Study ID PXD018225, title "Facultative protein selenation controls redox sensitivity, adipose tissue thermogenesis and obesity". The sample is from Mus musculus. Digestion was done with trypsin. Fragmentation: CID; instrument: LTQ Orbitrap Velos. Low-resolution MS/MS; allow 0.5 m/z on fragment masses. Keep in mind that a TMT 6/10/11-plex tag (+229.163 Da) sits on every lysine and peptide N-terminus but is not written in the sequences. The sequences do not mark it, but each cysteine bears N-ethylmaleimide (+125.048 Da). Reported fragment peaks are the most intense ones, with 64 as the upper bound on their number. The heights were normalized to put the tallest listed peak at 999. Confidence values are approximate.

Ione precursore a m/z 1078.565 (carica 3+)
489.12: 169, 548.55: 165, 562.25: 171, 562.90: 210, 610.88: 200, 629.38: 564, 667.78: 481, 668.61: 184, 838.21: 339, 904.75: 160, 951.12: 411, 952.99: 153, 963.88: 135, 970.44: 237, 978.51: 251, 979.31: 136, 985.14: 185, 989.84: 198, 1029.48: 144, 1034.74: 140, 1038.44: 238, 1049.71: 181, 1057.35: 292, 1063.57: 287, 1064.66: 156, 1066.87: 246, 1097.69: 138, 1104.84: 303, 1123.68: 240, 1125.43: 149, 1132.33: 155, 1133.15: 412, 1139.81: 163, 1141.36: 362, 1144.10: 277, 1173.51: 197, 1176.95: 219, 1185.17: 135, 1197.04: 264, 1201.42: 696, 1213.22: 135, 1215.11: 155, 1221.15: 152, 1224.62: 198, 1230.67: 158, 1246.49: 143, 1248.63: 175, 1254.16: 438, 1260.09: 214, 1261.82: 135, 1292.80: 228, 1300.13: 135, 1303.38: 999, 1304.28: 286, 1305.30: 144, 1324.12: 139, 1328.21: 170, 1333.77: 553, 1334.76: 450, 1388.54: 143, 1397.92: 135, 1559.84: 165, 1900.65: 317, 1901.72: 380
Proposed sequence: EKPYFPIPEDCTFIQNVPLEDR - 99%
Formula: C143[13C]8H227N31[15N]2O43S
Share of listed intensity explained: 35%
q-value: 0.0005
Protein: Heterogeneous nuclear ribonucleoprotein U (Hnrnpu, Q8VEK3)
Protein's organism: Mus musculus
Measured neutral mass: 3232.673 Da
Annotation: 489.12 b4(2+) | 562.25 b5(2+) | 610.88 b6(2+) | 629.38 y5 | 667.78 b7(2+) | 838.21 y13(2+) or b10(2+) | 951.12 y15(2+) | 970.44 y8 | 1123.68 b5 | 1197.04 b15(2+) | 1230.67 y10 | 1260.09 y20(2+) | 1303.38 b17(2+) | 1333.77 b7 | 1334.76 b7+i | 1559.84 b9